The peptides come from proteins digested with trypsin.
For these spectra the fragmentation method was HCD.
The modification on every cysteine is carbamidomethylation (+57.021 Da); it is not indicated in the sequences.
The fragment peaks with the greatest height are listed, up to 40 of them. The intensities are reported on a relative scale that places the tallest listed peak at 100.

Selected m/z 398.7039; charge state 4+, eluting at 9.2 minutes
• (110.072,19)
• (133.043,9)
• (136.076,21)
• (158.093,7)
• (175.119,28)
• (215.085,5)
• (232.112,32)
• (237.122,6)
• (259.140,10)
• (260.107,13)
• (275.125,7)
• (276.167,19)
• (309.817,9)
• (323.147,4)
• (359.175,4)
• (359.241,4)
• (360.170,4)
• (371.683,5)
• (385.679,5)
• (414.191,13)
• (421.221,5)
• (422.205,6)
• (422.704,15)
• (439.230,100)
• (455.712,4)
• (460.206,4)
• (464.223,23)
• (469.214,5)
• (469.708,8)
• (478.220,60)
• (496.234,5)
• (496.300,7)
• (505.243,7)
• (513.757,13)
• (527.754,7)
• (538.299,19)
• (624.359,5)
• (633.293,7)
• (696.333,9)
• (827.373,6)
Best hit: CVVHHHGQVVYTR (almost certain)
Modified residues: only the fixed ones; Monoisotopic mass: 1590.7838 Da; Explained intensity: 79%; Backbone bonds with an ion: 11 of 12; Neutral mass: 1590.786 Da; Order not fixed by the main ion series: C1-V2
Peaks accounted for: 175.119 [y1], 276.167 [y2], 439.230 [y3], 538.299 [y4], 260.107 [b2], 359.175 [b3], 496.234 [b4], 633.293 [b5], 385.679 [b6++], 827.373 [b7], 414.191 [b7++], 478.220 [b8++], 527.754 [b9++], 158.093 [y1-NH3], 259.140 [y2-NH3], 421.221 [y3-H2O], 422.205 [y3-NH3], 469.214 [b8-H2O++], 469.708 [b8-NH3++], 133.043 [a1], 232.112 [a2], 275.125 [internal-HH], 323.147 [internal-HGQ], 460.206 [internal-HHGQ], 110.072 [imm(H)], 136.076 [imm(Y)]